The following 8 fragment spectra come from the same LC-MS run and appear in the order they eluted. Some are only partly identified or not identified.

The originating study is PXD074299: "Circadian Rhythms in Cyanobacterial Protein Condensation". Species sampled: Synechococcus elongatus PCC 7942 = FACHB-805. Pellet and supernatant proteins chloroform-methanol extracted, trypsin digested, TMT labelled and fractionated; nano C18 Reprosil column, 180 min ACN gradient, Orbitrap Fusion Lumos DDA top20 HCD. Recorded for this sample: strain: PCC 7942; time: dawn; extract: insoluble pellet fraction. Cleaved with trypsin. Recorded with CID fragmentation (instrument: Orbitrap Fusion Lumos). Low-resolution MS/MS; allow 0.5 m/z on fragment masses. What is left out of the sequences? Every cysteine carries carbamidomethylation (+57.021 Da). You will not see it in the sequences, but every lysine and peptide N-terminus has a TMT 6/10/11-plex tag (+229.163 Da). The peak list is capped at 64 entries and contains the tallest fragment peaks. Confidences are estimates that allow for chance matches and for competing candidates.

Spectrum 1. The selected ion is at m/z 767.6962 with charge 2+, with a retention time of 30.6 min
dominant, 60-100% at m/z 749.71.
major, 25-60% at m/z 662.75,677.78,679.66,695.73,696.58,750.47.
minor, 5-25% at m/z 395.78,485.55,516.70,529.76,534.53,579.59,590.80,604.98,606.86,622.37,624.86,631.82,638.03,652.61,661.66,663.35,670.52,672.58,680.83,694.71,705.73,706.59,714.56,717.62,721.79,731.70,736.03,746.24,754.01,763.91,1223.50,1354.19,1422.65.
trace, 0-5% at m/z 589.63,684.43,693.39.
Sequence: no peptide assigned

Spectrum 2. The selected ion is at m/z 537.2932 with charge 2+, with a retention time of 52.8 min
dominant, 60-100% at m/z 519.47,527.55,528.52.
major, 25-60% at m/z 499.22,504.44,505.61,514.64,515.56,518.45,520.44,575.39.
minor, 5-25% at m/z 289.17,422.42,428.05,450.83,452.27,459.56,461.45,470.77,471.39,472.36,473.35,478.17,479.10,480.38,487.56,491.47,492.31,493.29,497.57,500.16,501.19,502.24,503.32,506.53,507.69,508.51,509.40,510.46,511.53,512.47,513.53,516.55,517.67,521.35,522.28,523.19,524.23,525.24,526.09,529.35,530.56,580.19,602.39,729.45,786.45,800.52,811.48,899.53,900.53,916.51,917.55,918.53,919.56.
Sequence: DTEPQVR
Match confidence: doubtful
Fragment assignments: y4 = 499.22; y4 isotope = 500.16; prec-H2O^2 = 528.52; b3 = 575.39; y6 = 729.45; b5 = 800.52; b6 = 899.53

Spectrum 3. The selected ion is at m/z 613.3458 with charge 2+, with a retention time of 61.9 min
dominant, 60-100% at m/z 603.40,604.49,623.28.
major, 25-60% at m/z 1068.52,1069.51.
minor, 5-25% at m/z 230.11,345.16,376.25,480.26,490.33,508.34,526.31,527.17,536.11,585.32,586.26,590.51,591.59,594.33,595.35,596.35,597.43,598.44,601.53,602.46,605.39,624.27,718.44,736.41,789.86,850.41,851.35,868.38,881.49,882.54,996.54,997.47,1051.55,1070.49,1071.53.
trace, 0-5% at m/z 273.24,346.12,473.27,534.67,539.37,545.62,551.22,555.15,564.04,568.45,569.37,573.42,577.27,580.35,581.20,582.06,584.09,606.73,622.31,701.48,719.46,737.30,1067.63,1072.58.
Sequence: no peptide assigned

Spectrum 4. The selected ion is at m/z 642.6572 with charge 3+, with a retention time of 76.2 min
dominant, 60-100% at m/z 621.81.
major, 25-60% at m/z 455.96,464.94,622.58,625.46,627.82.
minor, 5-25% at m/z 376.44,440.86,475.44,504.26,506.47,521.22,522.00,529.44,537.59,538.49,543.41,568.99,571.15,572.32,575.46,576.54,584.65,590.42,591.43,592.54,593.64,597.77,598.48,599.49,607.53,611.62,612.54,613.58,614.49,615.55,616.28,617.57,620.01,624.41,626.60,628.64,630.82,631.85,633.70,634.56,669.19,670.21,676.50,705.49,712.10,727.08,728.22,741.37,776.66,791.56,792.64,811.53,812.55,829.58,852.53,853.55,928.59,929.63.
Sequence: M(ox)GFNNASAEALADTLR
Match confidence: tentative
Fragment assignments: y4 = 504.26; y5 or b9-H2O^2 = 575.46; y12^2 = 616.28; b10^2 = 620.01; b11^2 = 676.50; b12^2 = 712.10; y7-H2O = 741.37

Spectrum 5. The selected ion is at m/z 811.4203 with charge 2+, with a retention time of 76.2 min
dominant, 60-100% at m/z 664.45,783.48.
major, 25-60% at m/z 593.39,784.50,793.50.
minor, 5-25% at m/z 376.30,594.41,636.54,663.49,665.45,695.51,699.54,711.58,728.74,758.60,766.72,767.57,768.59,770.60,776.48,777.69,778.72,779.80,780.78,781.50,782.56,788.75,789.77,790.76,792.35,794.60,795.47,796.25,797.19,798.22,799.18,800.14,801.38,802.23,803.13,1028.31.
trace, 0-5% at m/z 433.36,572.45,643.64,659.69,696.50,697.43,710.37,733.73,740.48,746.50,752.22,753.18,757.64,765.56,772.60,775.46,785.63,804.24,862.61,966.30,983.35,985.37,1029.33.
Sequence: unknown

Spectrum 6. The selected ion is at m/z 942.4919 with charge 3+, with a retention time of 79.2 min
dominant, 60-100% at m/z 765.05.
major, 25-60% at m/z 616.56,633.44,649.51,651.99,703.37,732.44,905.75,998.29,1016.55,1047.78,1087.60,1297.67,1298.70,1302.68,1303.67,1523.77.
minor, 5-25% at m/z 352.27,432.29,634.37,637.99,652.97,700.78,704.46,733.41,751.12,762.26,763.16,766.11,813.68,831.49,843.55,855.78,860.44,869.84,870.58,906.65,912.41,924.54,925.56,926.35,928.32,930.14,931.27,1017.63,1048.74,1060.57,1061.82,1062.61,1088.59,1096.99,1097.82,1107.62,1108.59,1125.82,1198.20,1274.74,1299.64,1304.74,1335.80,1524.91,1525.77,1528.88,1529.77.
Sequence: SDRDPLFGGGAPEPLAANVVGLCQR
Match confidence: confident
Molecular formula: C119[13C]4H198N35[15N]O38S; Bond coverage: 13 of 24; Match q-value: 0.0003; Source protein: Phosphoglucomutase (Synpcc7942_1268, Q31NS1); Protein's organism: Synechococcus elongatus
Fragment assignments: b4^2 = 352.27; b2 = 432.29; b10^2 = 616.56; y5 = 633.44; y5 isotope = 634.37; y12^2 = 649.51; b11^2 = 651.99; b4 = 703.37; b4 isotope = 704.46; y6 = 732.44; y6 isotope = 733.41; b13^2 = 765.05; b14^2 = 813.68; y7 = 831.49; b15^2 = 869.84; b16^2 = 905.75; b18^2 = 998.29; y9 = 1016.55; y9 isotope = 1017.63; b19^2 = 1047.78; b7 = 1060.57; y10 = 1087.60; y10 isotope = 1088.59; b20^2 = 1096.99; b21^2 = 1125.82; y12 = 1297.67; y12 isotope = 1298.70; b11 = 1302.68; b11 isotope = 1303.67; y14 = 1523.77; y14 isotope = 1524.91; b13 = 1528.88; b13 isotope = 1529.77

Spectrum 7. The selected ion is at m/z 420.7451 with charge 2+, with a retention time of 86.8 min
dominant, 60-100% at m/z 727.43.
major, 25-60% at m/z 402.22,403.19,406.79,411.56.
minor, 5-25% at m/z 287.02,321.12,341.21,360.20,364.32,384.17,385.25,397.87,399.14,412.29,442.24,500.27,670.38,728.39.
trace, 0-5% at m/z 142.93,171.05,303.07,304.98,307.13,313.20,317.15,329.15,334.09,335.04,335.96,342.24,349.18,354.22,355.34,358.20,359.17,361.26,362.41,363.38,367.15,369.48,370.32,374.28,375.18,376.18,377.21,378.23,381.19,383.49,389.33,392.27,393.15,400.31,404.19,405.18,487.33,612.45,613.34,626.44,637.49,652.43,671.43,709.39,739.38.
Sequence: not identified

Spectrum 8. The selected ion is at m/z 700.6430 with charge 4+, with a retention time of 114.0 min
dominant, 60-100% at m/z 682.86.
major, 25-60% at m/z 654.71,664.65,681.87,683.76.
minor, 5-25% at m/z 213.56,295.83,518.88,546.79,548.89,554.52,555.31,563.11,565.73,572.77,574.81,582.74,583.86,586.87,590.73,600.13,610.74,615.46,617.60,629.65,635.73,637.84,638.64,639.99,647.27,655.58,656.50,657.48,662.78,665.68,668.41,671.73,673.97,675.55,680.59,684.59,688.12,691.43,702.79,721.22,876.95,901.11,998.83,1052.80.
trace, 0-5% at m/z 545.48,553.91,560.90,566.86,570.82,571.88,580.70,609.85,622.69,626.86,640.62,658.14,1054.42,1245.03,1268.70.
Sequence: not identified